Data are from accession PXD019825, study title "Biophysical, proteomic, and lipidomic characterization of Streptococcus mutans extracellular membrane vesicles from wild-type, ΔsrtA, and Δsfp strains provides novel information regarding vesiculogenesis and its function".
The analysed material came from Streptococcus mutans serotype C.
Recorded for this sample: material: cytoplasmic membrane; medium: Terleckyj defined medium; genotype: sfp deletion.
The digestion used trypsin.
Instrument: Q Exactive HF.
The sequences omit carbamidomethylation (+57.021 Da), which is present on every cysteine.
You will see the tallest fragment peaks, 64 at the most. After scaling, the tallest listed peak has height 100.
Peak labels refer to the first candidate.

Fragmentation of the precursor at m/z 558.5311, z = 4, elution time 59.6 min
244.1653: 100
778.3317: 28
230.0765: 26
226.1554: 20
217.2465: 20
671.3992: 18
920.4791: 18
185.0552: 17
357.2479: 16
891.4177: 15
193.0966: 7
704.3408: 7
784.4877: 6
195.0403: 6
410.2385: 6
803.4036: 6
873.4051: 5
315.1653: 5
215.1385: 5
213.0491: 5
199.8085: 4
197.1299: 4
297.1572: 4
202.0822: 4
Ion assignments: y2 244.1653; y3 357.2479; y8 920.4791; b2 230.0765; y2-H2O 226.1554; b2-NH3 213.0491; a2 202.0822
Sequence: DNASDKYFELKGNQTYLPK
Estimated confidence: 60%
Runners-up: n/a
Measured neutral mass: 2230.095 Da